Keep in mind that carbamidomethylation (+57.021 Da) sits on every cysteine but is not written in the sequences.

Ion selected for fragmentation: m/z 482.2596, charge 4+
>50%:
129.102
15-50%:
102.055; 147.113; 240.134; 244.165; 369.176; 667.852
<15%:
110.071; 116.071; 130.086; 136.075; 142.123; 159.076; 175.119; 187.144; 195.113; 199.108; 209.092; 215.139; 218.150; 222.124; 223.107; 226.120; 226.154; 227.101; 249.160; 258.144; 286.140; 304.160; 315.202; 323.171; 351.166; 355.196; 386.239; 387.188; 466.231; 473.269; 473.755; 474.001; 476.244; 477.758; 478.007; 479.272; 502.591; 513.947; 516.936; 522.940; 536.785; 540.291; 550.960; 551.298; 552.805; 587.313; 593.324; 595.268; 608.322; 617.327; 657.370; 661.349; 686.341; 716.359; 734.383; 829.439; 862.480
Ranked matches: {"EKEPEKLDKLENSAAPK": "near certain"}
Mods: none
Cleavages seen: 14 of 16
Protein's organism: Homo sapiens
Measured neutral mass: 1925.009 Da
Matched peaks: 147.113 y1 | 244.165 y2 | 315.202 y3 | 386.239 y4 | 473.269 y5 | 587.313 y6 | 716.359 y7 | 829.439 y8 | 479.272 y9++ | 536.785 y10++ | 593.324 y11++ | 657.370 y12++ | 513.947 y14+++ | 258.144 b2 | 387.188 b3 | 129.102 y1-H2O | 130.086 y1-NH3 | 226.154 y2-H2O | 240.134 b2-H2O | 369.176 b3-H2O | 466.231 b4-H2O | 595.268 b5-H2O | 476.244 b8-H2O++ | 540.291 b9-H2O++ | 661.349 b11-H2O++ | 102.055 a1 | 477.758 prec-H2O++++ | 478.007 prec-NH3++++ | 159.076 internal SA | 199.108 internal EP-CO | 209.092 internal EP-H2O | 227.101 internal EP | 355.196 internal KEP

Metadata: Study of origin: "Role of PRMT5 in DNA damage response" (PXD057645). Source species: Homo sapiens. Sample details: treatment: untreated. Enzyme: trypsin. Measured on Orbitrap Exploris 240 (HCD).